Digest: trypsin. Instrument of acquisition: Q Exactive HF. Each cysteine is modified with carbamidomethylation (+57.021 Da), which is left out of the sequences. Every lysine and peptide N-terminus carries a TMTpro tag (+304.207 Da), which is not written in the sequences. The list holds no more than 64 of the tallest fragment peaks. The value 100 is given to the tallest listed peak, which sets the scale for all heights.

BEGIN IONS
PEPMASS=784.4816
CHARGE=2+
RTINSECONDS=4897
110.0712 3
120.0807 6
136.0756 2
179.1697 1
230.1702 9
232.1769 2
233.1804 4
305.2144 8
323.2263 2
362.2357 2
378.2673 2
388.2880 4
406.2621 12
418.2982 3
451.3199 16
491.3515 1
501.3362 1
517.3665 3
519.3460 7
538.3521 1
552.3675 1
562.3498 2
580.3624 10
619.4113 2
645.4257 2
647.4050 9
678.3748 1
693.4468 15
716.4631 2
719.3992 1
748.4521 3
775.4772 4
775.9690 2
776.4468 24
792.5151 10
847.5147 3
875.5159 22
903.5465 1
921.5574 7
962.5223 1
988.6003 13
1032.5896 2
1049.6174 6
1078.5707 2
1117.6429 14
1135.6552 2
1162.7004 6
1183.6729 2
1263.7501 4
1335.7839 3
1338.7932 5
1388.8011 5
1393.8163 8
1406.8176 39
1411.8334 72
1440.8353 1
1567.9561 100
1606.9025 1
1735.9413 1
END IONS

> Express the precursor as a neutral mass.
Result 1566.949 Da; calc: (m/z − 1.00728) × 2.

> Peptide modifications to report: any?
The answer is no.

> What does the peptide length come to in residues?
The peptide is 8 residues long.

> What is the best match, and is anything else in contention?
TLQEVLEK, probability 0.99

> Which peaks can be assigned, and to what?
451.3199 y1
580.3624 y2
693.4468 y3
792.5151 y4
921.5574 y5
1049.6174 y6
1162.7004 y7
406.2621 b1
519.3460 b2
647.4050 b3
776.4468 b4
875.5159 b5
988.6003 b6
1117.6429 b7
562.3498 y2-H2O
903.5465 y5-H2O
1032.5896 y6-NH3
501.3362 b2-H2O
378.2673 a1
491.3515 a2
619.4113 a3
748.4521 a4
775.4772 prec-H2O++
775.9690 prec-NH3++
1567.9561 prec
305.2144 whole tag

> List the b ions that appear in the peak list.
b1, b2, b3, b4, b5, b6 and b7.

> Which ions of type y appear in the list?
y1, y2, y3, y4, y5, y6 and y7.

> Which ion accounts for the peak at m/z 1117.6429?
You are looking at b7 at m/z 1117.6429, which corresponds to the first 7 residues (TLQEVLE), charge 1+.